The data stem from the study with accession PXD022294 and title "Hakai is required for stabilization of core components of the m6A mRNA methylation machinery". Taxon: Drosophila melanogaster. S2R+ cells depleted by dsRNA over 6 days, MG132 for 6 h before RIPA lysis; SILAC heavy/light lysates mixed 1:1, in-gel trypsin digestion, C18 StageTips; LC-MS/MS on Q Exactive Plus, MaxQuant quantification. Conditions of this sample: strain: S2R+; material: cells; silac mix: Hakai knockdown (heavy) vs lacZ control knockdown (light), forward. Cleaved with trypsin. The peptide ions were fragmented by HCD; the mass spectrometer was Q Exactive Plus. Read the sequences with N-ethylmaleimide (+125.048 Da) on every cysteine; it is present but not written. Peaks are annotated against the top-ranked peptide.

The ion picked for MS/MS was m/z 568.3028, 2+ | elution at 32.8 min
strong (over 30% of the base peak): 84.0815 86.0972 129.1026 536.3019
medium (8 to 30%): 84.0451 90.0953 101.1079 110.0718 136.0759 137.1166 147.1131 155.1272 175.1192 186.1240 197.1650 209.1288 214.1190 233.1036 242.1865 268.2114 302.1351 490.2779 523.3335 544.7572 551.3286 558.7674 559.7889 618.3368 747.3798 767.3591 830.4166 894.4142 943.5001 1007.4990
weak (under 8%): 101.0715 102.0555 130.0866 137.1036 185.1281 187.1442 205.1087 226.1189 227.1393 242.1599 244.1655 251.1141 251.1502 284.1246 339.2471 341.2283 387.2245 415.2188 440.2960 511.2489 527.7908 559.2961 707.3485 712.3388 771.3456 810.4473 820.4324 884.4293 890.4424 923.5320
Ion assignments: y1 +R 175.12, y4 +PFA 490.28, y5 +Q 618.34, y6 +E 747.38, y7 +M[Oxidation] 894.41, y8 +L 1007.50, b2 +KL 242.19, b7 890.44, y7-CH4SO 830.42, y8-CH4SO 943.50, a1 101.11, p-CH4SO^2+ 536.30, p-H2O^2+ 559.30, p-NH3^2+ 559.79, imm E-H2O 84.05, imm K-NH3 84.08, imm L/I 86.10, imm Q 101.07, imm E 102.06
Putative peptide: KLM[Oxidation]EQPFAR
Est. probability: 0.99
Chemical formula: C50H82N14O14S
Error: +4.8 ppm
Intensity explained: 42%
Organism: Drosophila melanogaster
Measured neutral mass: 1134.591 Da
Order not fixed by the main ion series: P6-F7